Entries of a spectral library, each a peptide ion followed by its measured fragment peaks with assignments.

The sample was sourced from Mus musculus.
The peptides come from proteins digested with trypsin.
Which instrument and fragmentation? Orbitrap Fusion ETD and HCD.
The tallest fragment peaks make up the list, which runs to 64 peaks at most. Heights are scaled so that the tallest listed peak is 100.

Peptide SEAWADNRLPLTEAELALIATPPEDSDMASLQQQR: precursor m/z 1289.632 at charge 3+
159.091   8 = Imm-W
173.575   29
288.119   6 = b3
385.208   6 = int. AELA
504.270   6
512.266   7
559.293   8 = y4
641.316   16 = int. PLTEAE
733.357   7 = b13-H2O++
742.384   14 = y6-NH3
742.867   9
753.339   7
754.399   9
756.385   6
759.411   11 = y6
769.377   8 = b14-NH3++
777.881   15 = b14++
801.367   88 = y14++
806.410   6
822.375   10
825.434   9
826.432   9
830.443   9 = y7
833.403   9 = b15-H2O++
841.463   18
842.411   34 = b15++
842.906   45 = b15++ iso1
878.424   9
889.944   6 = b16-H2O++
890.442   8 = b16-NH3++
898.945   20 = b16++
899.446   31 = b16++ iso1
925.463   8 = b17-H2O++
925.959   14 = b17-NH3++
930.410   11 = b8
934.465   28 = b17++
934.967   39 = b17++ iso1
950.961   27
952.504   6
961.490   19 = y8
969.525   23
991.011   9 = b18++
1002.527   8
1043.491   33 = b9
1163.548   23 = y10
1179.647   7
1210.609   7
1253.630   13 = b11
1278.592   8
1281.654   6
1292.747   8
1354.676   6 = b12
1355.677   7 = y25-NH3++
1450.690   7
1504.676   16 = y13
1505.679   19 = y13 iso1
1546.692   8
1584.711   8 = y14-NH3
1601.726   100 = y14
1643.732   6
1702.774   17 = y15
1773.814   14 = y16
1900.912   9
1901.896   12
Estimated confidence: very high, 99%